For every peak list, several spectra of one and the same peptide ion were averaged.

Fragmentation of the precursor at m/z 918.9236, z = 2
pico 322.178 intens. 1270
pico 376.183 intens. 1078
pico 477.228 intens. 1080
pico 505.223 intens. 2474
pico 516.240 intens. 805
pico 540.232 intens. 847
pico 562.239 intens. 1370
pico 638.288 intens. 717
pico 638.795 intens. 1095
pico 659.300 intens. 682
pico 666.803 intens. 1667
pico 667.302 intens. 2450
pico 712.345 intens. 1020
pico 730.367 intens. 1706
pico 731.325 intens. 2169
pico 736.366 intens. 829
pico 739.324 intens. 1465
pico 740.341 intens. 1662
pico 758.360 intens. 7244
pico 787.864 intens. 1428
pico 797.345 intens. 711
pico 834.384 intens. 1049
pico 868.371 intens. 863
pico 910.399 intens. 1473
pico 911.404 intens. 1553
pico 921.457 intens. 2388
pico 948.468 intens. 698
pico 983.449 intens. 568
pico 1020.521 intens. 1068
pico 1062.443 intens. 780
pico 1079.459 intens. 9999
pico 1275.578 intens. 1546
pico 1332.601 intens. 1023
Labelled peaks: 322.178 -> y_2+ +FR | 739.324 -> y_6+ | 868.371 -> y_7+ +E | 1079.459 -> y_9+ +PN | 540.232 -> y_9++ | 1275.578 -> y_11+ +PV | 638.288 -> y_11++ | 1332.601 -> y_12+ +G | 666.803 -> y_12++ | 731.325 -> y_13++ +E | 787.864 -> y_14++ +L | 376.183 -> b_3+ +FDL | 505.223 -> b_4+ +E | 562.239 -> b_5+ +G | 659.300 -> b_6+ +P | 758.360 -> b_7+ +V | 1062.443 -> y_9-NH3+ | 740.341 -> b_7-H2O+ | 477.228 -> a_4+ | 730.367 -> a_7+ | 910.399 -> parent-NH3++ | 638.795 -> y_11++ isotope | 667.302 -> y_12++ isotope
Match: FDLEGPVPNESNTDFR (confident, 99%)
Monoisotopic mass: 1835.8326 Da; Cleavages seen: 9 of 15

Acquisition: The sample originates from Zea mays. How were the ions fragmented? By CID.